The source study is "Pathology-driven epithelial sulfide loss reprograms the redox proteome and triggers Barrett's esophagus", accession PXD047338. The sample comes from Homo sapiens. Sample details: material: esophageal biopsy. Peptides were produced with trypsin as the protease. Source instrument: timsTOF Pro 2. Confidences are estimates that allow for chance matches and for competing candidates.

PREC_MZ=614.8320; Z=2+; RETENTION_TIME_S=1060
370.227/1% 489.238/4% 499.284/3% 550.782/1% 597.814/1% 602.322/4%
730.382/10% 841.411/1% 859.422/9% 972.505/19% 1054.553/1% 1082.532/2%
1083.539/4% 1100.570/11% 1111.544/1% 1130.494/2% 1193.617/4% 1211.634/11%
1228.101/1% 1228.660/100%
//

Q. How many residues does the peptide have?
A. 10 residues in total.

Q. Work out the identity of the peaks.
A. 489.238 -> y4+ | 602.322 -> y5+ | 730.382 -> y6+ | 859.422 -> y7+ | 972.505 -> y8+ | 1100.570 -> y9+ | 550.782 -> y9++ | 499.284 -> b4+ | 1054.553 -> b9+ | 841.411 -> y7-H2O+ | 1083.539 -> y9-NH3+ | 1228.660 -> precursor+

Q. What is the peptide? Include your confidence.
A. KQLEQLQGER (prob. 0.99)

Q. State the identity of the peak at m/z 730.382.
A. m/z 730.382 is assigned as y6+, that is, the last 6 residues (QLQGER), charge 1+.